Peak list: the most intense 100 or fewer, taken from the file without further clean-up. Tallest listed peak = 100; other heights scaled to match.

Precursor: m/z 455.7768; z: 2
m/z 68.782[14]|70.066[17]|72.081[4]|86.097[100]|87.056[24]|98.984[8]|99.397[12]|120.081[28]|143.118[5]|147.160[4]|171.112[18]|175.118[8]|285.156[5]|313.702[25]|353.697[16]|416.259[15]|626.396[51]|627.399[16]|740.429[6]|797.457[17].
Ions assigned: 175.118 (y1 +R) | 416.259 (y3 +QI) | 626.396 (y5 +PI) | 313.702 (y5(2+)) | 740.429 (y6 +N) | 797.457 (y7 +G) | 171.112 (b2 +LG) | 285.156 (b3 +N) | 143.118 (a2) | 70.066 (immonium P) | 86.097 (immonium L/I) | 87.056 (immonium N) | 627.399 (y5 13C)
Putative peptide: LGNPIQIR
Conf.: high, 99%
Alternatives: -
Matched intensity: 78%
Bonds covered: 5 of 7
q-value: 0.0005

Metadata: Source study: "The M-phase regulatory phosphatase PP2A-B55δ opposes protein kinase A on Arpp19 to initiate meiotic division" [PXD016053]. The sample analysed here came from Xenopus laevis. Proteins were subjected to digestion with trypsin. Spectra from Q Exactive Plus.